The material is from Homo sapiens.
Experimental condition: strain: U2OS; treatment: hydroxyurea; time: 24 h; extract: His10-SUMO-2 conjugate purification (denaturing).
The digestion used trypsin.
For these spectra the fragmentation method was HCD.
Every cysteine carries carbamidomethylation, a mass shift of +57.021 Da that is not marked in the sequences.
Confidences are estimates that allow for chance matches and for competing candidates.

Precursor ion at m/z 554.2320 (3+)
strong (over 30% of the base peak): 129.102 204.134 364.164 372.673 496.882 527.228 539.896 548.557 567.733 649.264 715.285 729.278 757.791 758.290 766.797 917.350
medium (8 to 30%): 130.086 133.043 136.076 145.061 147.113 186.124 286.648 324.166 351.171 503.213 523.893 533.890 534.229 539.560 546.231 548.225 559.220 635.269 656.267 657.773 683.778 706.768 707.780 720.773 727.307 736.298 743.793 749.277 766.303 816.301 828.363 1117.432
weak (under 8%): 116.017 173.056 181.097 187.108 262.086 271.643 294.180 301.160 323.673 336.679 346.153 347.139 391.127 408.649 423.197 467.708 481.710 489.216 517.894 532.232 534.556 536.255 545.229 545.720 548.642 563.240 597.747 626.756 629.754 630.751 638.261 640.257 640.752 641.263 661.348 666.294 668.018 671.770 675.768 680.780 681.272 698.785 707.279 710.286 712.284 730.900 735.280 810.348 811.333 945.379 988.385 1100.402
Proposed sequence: (carb)-EGRRSDTCEYCGK
Confidence: 0.99
Mods: carbamylation on the N-terminus; Molecular formula: C63H101N23O26S2; Calculated monoisotopic mass: 1659.6730 Da; Error: +0.7 ppm; Backbone bonds with an ion: 10 of 12; Stretches of unproven order: G2-R3, S5-D6
Fragment matches: 147.113 (y1+) | 204.134 (y2+) | 364.164 (y3+) | 527.228 (y4+) | 656.267 (y5+) | 816.301 (y6+) | 917.350 (y7+) | 638.261 (y10++) | 496.882 (y12+++) | 173.056 (b1+) | 271.643 (b4++) | 372.673 (b6++) | 423.197 (b7++) | 503.213 (b8++) | 567.733 (b9++) | 649.264 (b10++) | 729.278 (b11++) | 757.791 (b12++) | 129.102 (y1-H2O+) | 130.086 (y1-NH3+) | 186.124 (y2-H2O+) | 187.108 (y2-NH3+) | 346.153 (y3-H2O+) | 347.139 (y3-NH3+) | 727.307 (b6-NH3+) | 828.363 (b7-NH3+) | 988.385 (b8-NH3+) | 1117.432 (b9-NH3+) | 559.220 (b9-NH3++) | 640.257 (b10-H2O++) | 640.752 (b10-NH3++) | 720.773 (b11-NH3++) | 749.277 (b12-NH3++) | 145.061 (a1+) | 548.225 (parent-H2O+++) | 548.557 (parent-NH3+++) | 262.086 (int TC) | 391.127 (int TCE) | 133.043 (imm C(cam)) | 136.076 (imm Y) | 758.290 (b12++ isotope)